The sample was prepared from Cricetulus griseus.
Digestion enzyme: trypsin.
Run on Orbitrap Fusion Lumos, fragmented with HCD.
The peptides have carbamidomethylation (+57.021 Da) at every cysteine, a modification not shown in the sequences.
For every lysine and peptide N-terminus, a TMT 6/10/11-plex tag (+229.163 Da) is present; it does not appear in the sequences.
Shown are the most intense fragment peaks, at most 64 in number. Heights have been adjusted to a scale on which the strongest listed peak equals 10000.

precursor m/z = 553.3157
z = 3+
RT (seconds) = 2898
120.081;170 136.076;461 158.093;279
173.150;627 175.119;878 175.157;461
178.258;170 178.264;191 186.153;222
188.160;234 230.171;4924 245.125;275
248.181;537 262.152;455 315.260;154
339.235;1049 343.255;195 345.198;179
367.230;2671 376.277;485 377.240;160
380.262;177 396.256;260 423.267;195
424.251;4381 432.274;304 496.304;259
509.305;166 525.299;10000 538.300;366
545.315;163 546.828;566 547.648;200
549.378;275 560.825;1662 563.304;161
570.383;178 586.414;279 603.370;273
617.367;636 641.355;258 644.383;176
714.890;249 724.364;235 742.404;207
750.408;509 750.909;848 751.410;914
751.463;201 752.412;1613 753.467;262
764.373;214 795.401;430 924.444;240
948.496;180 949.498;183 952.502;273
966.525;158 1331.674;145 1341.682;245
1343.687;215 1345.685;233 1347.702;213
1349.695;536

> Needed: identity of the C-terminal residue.
The residue is arginine (R).

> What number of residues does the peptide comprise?
10 residues long.

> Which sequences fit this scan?
  FKEAGELYSR (confidence 99%)

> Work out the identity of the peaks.
230.171 is cleaved tag, 560.825 is b6++, 175.119 is y1, 617.367 is b7++, 136.076 is imm Y, 262.152 is y2, 795.401 is y7, 538.300 is y4, 432.274 is b3++, 158.093 is y1-NH3, 245.125 is y2-NH3, 496.304 is b5++, 641.355 is y9++, 924.444 is y8, 724.364 is y6, 423.267 is b3-H2O++, 120.081 is imm F, 377.240 is b1

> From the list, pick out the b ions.
b1, b3, b5, b6 and b7.